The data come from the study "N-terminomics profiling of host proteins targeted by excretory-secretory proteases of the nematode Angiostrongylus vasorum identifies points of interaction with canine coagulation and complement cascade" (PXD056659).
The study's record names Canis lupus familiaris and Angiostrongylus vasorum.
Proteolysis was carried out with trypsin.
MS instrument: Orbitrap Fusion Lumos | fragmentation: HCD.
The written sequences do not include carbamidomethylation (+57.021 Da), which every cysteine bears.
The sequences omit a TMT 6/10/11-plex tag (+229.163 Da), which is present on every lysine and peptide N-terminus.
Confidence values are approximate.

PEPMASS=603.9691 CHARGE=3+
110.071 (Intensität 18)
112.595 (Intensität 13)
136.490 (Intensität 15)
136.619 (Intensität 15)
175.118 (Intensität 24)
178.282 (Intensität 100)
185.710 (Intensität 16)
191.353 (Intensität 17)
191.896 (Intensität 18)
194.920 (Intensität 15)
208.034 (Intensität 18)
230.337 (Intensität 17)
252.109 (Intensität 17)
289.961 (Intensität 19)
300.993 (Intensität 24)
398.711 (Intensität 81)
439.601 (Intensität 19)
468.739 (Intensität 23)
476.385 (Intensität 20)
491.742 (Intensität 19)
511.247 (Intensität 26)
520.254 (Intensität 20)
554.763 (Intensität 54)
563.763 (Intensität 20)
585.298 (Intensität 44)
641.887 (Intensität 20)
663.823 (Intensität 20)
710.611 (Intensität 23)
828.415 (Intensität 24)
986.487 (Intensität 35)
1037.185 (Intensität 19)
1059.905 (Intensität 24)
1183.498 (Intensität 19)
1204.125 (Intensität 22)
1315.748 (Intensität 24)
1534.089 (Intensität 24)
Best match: GDTPSHGTGSVPESPR
How sure: 85%
Runners-up: none
Modifications: only the fixed ones | Theoretical neutral mass: 1808.8856 Da | Error: -0.1 ppm | Share of listed intensity explained: 31% | Bonds covered: 6 of 15 | Precursor neutral mass: 1808.885 Da | Order not shown by the fragments: G1-H6, G7-T8, P12-P15
Fragment ions: imm H 110.071 | y1 175.118 | b8++ 491.742 | b9-H2O++ 511.247 | b9++ 520.254 | b10-H2O++ 554.763 | b10++ 563.763 | y5 585.298 | y8 828.415 | y10 986.487